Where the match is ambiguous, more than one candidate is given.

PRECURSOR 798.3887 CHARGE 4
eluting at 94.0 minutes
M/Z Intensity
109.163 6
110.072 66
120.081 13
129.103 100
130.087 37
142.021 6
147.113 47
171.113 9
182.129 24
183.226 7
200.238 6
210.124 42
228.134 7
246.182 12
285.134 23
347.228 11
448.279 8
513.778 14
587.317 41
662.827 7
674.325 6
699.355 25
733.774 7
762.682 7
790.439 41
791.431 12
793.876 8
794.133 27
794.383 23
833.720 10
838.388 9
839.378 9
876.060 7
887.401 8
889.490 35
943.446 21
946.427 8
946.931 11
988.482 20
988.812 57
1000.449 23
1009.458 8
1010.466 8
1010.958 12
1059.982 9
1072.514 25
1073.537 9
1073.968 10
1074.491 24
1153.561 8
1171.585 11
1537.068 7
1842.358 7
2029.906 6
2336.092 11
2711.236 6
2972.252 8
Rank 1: (+42.01)-GKWERPFEVKDTEEEDFHVDQVTTVK
Confidence in the match: 0.90
Elemental formula: C142H212N36O48
Precursor mass error: +0.1 ppm
Intensity explained: 81%
Cleavages seen: 15 of 25
Protein's organism: Homo sapiens
Observed mass: 3189.526 Da
Residues the ladder does not order: G1-K2, W3-R5, P6-E8, D11-T12, E13-D16, Q21-V22
Explained peaks: 147.113 (y1), 246.182 (y2), 347.228 (y3), 448.279 (y4), 790.439 (y7), 889.490 (y8), 513.778 (y9++), 587.317 (y10++), 838.388 (y14++), 946.427 (y16++), 1010.466 (y17++), 988.482 (y24+++), 228.134 (b2), 699.355 (b5), 1072.514 (b8), 1171.585 (b9), 1009.458 (b16++), 839.378 (b20+++), 129.103 (y1-H2O), 130.087 (y1-NH3), 210.124 (b2-H2O), 1153.561 (b9-H2O), 943.446 (b15-NH3++), 1000.449 (b16-H2O++), 1073.968 (b17-H2O++), 1074.491 (b17-NH3++), 793.876 (parent-H2O++++), 794.133 (parent-NH3++++), 285.134 (internal FH), 110.072 (immonium H), 120.081 (immonium F), 794.383 (parent-NH3++++ iso1), 946.931 (y16++ iso1), 988.812 (y24+++ iso1)

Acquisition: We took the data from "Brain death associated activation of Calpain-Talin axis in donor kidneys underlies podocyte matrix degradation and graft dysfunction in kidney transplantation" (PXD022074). The sample is from Homo sapiens. The sample: run type: fraction series; material: kidney cortex biopsy, pooled; fraction: gel slice 12. The digesting enzyme was trypsin. MS/MS acquired on Q Exactive HF.